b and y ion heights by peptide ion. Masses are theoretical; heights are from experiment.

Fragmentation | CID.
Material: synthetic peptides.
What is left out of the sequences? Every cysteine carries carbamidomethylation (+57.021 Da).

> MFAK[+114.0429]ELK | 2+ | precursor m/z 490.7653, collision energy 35
147.11 6 y1
260.20 18 y2
279.12 26 b2
350.15 11 b3
351.71 3 y5++
361.17 2 b5++
389.24 9 y3
417.71 4 b6++
425.25 14 y6++
592.29 7 b4
631.38 19 y4
702.41 100 y5
721.33 22 b5
834.42 20 b6
849.48 27 y6

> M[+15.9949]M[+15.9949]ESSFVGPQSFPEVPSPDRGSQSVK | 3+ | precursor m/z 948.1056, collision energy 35
295.08 2 b2
333.21 1 y3
424.12 4 b3
461.27 3 y4
487.26 2 y9++
511.15 3 b4
530.77 1 y10++
548.30 2 y5
579.30 16 y11++
605.33 2 y6
628.83 7 y12++
693.35 2 y13++
741.88 36 y14++
745.25 5 b6
761.43 3 y7
815.42 12 y15++
844.32 11 b7
858.93 13 y16++
876.45 6 y8
901.34 7 b8
922.96 7 y17++
971.49 18 y18++
973.51 5 y9
998.40 2 b9
1000.00 100 y19++
1049.53 31 y20++
1060.54 4 y10
1119.50 2 b20++
1123.07 20 y21++
1126.45 2 b10
1148.01 3 b21++
1157.59 10 y11
1166.58 19 y22++
1191.52 2 b22++
1210.10 12 y23++
1213.49 3 b11
1255.55 2 b23++
1256.66 3 y12
1274.62 24 y24++
1299.07 4 b24++
1348.14 1 y25++
1348.60 3 b25++
1360.55 5 b12
1385.70 1 y13
1457.61 1 b13
1482.75 3 y14
1586.65 1 b14
1685.72 2 b15

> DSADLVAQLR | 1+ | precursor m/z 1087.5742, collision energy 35
487.30 2 y4
502.21 2 b5
586.37 2 y5
601.28 3 b6
672.32 2 b7
699.45 89 y6
800.38 1 b8
814.48 4 y7
885.52 2 y8
913.46 2 b9
972.55 100 y9

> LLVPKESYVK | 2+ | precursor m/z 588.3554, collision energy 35
227.18 26 b2
326.24 6 b3
377.21 3 y6++
425.74 21 y7++
475.27 46 y8++
496.28 3 y4
531.81 4 y9++
625.32 3 y5
680.43 2 b6
753.41 3 y6
850.47 100 y7
930.53 2 b8
949.54 13 y8
1029.60 4 b9

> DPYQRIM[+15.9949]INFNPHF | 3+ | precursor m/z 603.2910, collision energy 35
213.09 4 b2
303.15 6 y2
331.16 4 y5++
376.15 12 b3
387.20 5 b6++
388.18 2 y6++
400.20 11 y3
444.72 3 y7++
460.72 15 b7++
504.21 12 b4
514.24 5 y4
517.26 16 b8++
518.24 12 y8++
574.78 14 y9++
647.82 8 b10++
652.83 47 y10++
660.31 8 b5
661.31 21 y5
704.84 6 b11++
716.86 86 y11++
753.36 3 b12++
773.39 10 b6
775.35 23 y6
798.39 100 y12++
821.89 12 b13++
846.92 3 y13++
888.44 16 y7
920.43 5 b7
1033.51 3 b8
1035.47 5 y8
1148.56 1 y9

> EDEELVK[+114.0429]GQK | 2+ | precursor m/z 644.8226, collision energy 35
245.08 2 b2
275.17 2 y2
332.19 52 y3
337.20 1 y5++
374.12 4 b3
458.27 3 y7++
503.16 7 b4
507.74 2 b8++
522.79 22 y8++
571.77 6 b9++
574.33 100 y4
580.30 21 y9++
616.25 26 b5
673.40 60 y5
715.31 20 b6
786.48 36 y6
915.53 15 y7
957.45 21 b7
1014.47 2 b8
1044.57 5 y8
1142.53 12 b9
1159.60 2 y9

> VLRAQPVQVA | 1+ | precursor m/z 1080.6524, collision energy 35
369.26 18 b3
416.25 2 y4
440.30 13 b4
513.30 34 y5
568.36 31 b5
641.36 5 y6
665.41 6 b6
712.40 2 y7
764.48 21 b7
868.50 17 y8
892.54 61 b8
981.58 7 y9
991.60 100 b9

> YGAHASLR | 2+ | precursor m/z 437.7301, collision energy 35
175.12 17 y1
215.10 1 b4++
221.09 11 b2
288.20 3 y2
292.13 58 b3
294.13 1 b6++
327.69 31 y6++
350.67 1 b7++
356.20 37 y7++
375.24 31 y3
429.19 100 b4
446.27 42 y4
500.23 27 b5
583.33 19 y5
587.26 3 b6
654.37 6 y6
700.34 8 b7
711.39 7 y7